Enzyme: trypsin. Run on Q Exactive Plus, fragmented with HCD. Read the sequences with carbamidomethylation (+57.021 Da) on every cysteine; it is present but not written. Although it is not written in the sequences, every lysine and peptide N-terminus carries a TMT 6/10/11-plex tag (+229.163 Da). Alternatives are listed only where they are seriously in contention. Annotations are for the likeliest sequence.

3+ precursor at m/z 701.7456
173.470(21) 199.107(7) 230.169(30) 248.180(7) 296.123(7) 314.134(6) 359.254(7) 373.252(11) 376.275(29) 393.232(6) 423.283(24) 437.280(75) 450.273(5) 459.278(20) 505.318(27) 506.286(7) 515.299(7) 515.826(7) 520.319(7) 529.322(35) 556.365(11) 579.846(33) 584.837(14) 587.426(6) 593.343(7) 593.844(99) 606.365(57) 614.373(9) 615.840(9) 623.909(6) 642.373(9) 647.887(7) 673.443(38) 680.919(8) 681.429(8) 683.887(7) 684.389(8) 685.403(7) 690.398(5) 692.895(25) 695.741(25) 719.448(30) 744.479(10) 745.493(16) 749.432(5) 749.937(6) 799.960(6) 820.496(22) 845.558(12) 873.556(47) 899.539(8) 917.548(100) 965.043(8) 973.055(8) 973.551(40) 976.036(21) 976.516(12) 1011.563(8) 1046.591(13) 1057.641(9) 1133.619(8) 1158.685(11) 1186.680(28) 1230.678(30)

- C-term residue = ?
  Lysine [K].

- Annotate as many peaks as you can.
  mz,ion
376.275,y1
505.318,y2
606.365,y3
719.448,y4
820.496,y5
917.548,y6
459.278,y6++
1046.591,y7
1133.619,y8
1230.678,y9
615.840,y9++
587.426,b1
745.493,b3
373.252,b3++
873.556,b4
437.280,b4++
1057.641,b6
529.322,b6++
1186.680,b7
593.844,b7++
642.373,b8++
692.895,b9++
749.432,b10++
799.960,b11++
899.539,y6-H2O
450.273,y6-H2O++
520.319,b6-H2O++
584.837,b7-H2O++
683.887,b9-H2O++
845.558,a4
1158.685,a7
695.741,precursor-H2O+++
199.107,int PT
296.123,int PSE-H2O
314.134,int PSE
230.169,whole tag
684.389,b9-H2O++ isotope
749.937,b10++ isotope

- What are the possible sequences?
  KSAQPSEPTLTEK
Confidence: very strong, 99%

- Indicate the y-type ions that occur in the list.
  y1, y2, y3, y4, y5, y6, y7, y8 and y9.

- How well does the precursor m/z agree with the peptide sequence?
  Taking 701.7470 as the calculated m/z, the error equals -2.0 ppm.

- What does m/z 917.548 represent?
  m/z 917.548 is identified as y6, representing the last 6 residues (PTLTEK), charge 1+.

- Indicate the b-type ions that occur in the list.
  b1, b3, b4, b6, b7, b8, b9, b10 and b11.